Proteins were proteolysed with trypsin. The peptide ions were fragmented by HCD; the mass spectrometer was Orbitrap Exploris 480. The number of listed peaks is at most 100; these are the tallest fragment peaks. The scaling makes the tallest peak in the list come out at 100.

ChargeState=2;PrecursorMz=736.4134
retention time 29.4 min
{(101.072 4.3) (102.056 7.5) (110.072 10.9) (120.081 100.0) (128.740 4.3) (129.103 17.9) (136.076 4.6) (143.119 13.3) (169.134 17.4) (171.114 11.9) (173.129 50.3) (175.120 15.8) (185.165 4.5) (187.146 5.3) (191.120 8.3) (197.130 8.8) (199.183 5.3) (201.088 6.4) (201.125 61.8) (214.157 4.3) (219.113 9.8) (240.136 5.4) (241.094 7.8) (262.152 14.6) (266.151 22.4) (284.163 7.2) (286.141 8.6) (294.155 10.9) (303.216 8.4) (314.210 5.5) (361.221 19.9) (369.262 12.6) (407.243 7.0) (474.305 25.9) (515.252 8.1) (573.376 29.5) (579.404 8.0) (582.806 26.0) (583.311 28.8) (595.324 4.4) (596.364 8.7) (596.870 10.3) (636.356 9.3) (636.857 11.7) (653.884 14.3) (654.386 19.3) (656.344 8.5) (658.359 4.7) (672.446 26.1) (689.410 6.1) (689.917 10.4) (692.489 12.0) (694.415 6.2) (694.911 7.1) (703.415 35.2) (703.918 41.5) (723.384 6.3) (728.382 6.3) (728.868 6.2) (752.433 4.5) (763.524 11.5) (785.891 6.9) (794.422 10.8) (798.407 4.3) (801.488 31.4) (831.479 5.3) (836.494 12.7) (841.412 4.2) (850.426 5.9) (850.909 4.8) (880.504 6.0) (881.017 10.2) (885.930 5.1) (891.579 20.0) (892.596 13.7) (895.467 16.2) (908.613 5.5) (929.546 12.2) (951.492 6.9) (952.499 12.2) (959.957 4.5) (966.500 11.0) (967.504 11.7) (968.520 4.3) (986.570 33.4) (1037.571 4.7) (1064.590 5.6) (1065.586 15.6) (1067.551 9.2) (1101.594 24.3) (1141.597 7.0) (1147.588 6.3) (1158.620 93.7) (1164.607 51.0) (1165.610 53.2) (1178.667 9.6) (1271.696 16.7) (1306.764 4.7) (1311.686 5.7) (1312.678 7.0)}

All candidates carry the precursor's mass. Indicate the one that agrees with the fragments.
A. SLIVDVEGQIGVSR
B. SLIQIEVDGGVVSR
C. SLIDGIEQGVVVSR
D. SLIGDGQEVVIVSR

SLIGDGQEVVIVSR, option D. The number of matched b and y ions is 8 for A, 8 for B, 10 for C and 15 for D.

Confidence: firm, 99%
Peak labels: y11 at 1158.620; b2 at 201.125; a2 at 173.129; y9 at 986.570; y7 at 801.488; y5 at 573.376; y6 at 672.446; y4 at 474.305; y10 at 1101.594; y3 at 361.221; y12 at 1271.696; y1 at 175.120; y2 at 262.152; y8 at 929.546; y12 2+ isotope at 636.857; y12 2+ at 636.356; int(IGD) at 286.141; E immonium at 102.056; y11-NH3 at 1141.597; b3 at 314.210; Q immonium at 101.072
Another precursor seems to contribute: VIRPILAQKGDDVPVSAFAENGSFPTATAQYEKR, 5+, precursor 735.99. Ions: y2 at 303.216; b3 at 369.262; b5 at 579.404; y4 at 595.324; b6 at 692.489; y5 at 723.384; b7 at 763.524; y6 at 794.422; b8 at 891.579; y7 at 895.467; y8 at 966.500; y9 at 1067.551; y10 at 1164.607